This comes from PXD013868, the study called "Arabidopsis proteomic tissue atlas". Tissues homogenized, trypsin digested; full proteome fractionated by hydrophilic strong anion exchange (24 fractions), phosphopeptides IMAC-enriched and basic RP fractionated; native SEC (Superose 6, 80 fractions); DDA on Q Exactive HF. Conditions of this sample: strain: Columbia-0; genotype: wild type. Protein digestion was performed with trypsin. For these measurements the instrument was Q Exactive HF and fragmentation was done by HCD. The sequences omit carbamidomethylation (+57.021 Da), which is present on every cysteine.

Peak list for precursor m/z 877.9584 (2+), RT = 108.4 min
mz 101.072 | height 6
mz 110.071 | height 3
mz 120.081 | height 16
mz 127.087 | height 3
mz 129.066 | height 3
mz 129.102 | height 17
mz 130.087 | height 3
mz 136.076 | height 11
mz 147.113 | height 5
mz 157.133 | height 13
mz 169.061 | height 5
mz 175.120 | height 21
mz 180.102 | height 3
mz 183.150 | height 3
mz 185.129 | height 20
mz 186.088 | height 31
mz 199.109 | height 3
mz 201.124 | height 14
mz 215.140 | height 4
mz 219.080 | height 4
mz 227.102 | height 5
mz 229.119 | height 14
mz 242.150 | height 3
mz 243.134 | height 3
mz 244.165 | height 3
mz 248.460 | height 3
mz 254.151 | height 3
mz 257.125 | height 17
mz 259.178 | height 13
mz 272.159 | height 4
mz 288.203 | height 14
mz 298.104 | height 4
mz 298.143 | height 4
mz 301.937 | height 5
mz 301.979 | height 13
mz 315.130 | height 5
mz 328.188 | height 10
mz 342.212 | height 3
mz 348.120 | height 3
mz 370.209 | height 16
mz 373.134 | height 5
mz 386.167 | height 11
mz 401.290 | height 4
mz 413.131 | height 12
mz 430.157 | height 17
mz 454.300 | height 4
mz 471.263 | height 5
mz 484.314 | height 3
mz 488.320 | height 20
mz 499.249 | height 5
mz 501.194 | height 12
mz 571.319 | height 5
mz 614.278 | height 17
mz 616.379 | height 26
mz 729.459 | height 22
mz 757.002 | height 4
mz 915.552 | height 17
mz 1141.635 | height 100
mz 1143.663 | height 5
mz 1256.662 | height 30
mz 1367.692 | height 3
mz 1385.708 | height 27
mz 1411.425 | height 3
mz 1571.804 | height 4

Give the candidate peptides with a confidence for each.
IAGQEDPEWLQSLLR [99%]

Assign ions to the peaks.
y9 1141.635, int. GQ 186.088, y10 1256.662, y11 1385.708, y5 616.379, y6 729.459, y1 175.120, b2 185.129, y4 488.320, y7 915.552, int. AGQ 257.125, int. GQED 430.157, b6 614.278, b4 370.209, int. SL 201.124, y2 288.203, a2 157.133, int. AGQE 386.167, imm(Q) 101.072, int. GQE 315.130, b5 499.249, y9^2 571.319, int. PE 227.102, int. QED 373.134, y3 401.290, b3 242.150, int. AG 129.066, int. PE-CO 199.109, y11-H2O 1367.692, a4 342.212